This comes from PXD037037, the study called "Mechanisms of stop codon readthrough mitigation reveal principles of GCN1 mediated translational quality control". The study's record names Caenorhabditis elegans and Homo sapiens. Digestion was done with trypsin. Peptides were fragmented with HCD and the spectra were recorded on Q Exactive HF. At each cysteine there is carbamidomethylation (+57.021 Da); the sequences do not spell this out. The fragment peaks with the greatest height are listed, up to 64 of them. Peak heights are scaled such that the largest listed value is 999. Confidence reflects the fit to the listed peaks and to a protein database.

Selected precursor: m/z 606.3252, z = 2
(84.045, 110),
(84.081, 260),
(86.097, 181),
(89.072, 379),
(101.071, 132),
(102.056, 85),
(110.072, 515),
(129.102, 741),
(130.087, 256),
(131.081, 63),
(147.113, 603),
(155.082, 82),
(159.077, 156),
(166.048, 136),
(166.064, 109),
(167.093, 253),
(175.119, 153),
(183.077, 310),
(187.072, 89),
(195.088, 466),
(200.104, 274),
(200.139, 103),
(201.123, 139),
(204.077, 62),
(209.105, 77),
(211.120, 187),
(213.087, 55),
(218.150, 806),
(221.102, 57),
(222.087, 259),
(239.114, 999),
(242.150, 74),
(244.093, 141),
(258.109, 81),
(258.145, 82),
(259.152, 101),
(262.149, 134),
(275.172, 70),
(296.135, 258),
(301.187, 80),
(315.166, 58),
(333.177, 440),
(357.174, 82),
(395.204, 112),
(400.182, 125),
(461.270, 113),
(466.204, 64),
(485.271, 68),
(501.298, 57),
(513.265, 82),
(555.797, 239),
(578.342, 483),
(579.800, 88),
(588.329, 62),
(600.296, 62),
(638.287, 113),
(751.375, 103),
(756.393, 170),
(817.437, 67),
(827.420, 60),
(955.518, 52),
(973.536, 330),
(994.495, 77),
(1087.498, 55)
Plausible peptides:
1. THGVNELKN(deam)AK (prob. 99%)
Theoretical neutral mass: 1210.6306 Da; Cleavages seen: 9 of 10; Protein's organism: Caenorhabditis elegans; Neutral mass: 1210.636 Da; Residues whose order the peaks leave open: N5-E6
Assigned peaks: 84.05 = immonium E-18, 84.08 = immonium K-17, 86.10 = immonium L/I, 102.06 = immonium E, 110.07 = immonium H, 129.10 = y1-18, 130.09 = y1-17, 147.11 = y1, 159.08 = N(deam)A-28 internal, 167.09 = HG-28 internal, 187.07 = N(deam)A internal, 195.09 = HG internal, 200.14 = y2-18, 201.12 = y2-17, 211.12 = a2, 218.15 = y2, 221.10 = b2-18, 239.11 = b2, 244.09 = NE internal, 296.14 = b3, 315.17 = y3-18, 333.18 = y3, 357.17 = NEL internal, 395.20 = b4, 400.18 = GVNE internal, 461.27 = y4, 485.27 = NELK internal, 555.80 = y10^2, 638.29 = b6, 751.38 = b7, 817.44 = y7, 955.52 = y9-18, 973.54 = y9, 994.50 = b9